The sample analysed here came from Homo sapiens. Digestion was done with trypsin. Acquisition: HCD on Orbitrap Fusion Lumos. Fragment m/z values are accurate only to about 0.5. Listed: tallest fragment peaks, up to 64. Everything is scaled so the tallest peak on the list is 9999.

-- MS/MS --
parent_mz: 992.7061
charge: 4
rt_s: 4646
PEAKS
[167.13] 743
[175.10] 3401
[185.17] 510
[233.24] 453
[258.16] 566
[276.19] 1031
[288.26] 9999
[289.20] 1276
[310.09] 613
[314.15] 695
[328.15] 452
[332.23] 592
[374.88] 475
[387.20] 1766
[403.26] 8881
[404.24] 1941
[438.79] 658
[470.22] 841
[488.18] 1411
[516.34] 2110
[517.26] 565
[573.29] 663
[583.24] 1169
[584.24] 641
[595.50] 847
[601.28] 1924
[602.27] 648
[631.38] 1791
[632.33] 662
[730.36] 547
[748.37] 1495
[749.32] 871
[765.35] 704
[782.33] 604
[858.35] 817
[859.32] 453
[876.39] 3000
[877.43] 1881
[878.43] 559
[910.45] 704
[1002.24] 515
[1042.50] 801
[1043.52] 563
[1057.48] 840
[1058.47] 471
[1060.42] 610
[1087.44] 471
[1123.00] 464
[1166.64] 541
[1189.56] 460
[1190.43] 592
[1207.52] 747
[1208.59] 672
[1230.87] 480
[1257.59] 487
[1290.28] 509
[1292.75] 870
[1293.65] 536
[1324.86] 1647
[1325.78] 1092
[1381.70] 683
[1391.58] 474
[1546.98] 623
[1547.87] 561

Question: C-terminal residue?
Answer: R (arginine).

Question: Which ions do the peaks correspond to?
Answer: 175.10 is y1 +R, 288.26 is y2 +I, 403.26 is y3 +D, 516.34 is y4 +I, 631.38 is y5 +D, 782.33 is y6 +C[+47.9847], 910.45 is y7 +K, 1057.48 is y8 +M[+15.9949], 1257.59 is y10 +SI, 1230.87 is y21(2+), 1324.86 is y23(2+) +GM, 1546.98 is y27(2+), 258.16 is b2 +C[+57.0215]P, 387.20 is b3 +E, 488.18 is b4 +T, 601.28 is b5 +L, 748.37 is b6 +F, 876.39 is b7 +Q, 1060.42 is b9 +PS, 1207.52 is b10 +F, 765.35 is y6-17, 470.22 is b4-18, 583.24 is b5-18, 730.36 is b6-18, 858.35 is b7-18, 1042.50 is b9-18, 1189.56 is b10-18, 1290.28 is b23-18(2+), 573.29 is a5, 1292.75 is a11, 404.24 is y3+i, 517.26 is y4+i, 602.27 is b5+i, 632.33 is y5+i, 749.32 is b6+i, 877.43 is b7+i, 1043.52 is b9-18+i

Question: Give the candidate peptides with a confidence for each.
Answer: C[+57.0215]PETLFQPSFIGMESAGIHETTYNSIM[+15.9949]KC[+47.9847]DIDIR (90%)

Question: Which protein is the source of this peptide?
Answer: Actin, alpha skeletal muscle (ACTA1, P68133), residues 259 to 292; the same sequence is also encoded elsewhere (other genes: 3).

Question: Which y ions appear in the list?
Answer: y1, y2, y3, y4, y5, y6, y7, y8, y10, y21, y23 and y27.

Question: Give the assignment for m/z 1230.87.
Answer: At m/z 1230.87 the ion is y21(2+), which denotes the last 21 residues (ESAGIHETTYNSIMKCDIDIR), charge 2+.